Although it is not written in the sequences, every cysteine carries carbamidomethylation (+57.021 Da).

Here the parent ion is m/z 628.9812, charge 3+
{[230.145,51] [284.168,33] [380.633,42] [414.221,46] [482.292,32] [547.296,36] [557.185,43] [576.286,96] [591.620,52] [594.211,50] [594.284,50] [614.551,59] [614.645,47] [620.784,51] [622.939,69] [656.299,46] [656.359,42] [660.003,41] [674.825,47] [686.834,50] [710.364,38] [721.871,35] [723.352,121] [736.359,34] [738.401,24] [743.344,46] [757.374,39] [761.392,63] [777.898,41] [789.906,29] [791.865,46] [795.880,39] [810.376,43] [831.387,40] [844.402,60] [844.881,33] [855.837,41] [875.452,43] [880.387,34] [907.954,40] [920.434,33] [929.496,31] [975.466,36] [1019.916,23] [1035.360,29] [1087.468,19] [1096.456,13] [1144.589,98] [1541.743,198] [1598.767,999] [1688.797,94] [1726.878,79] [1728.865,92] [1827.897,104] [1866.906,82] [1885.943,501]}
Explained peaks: 1144.589 y9, 1541.743 y13, 1598.767 y14, 1726.878 y15, 1827.897 y16
What it could be:
1. GTKGPGQDFRMATLYSR 55%
2. GTHGRPSSKGSRGMEGQR 10%
3. something unlisted 35%
More than one peptide fits the precursor and some of the fragments.
Neutral mass: 1883.922 Da

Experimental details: Sample organism: Mus musculus. Sample details: material: sperm from caudal epididymis; time: 8 weeks old; multiplexed genotypes: Tmem232 knockout and wild type. Digestion of the proteins employed trypsin. For these measurements the instrument was timsTOF Pro. These are deconvoluted peaks, so an ion of higher charge, the precursor included, can appear at its 1+ m/z.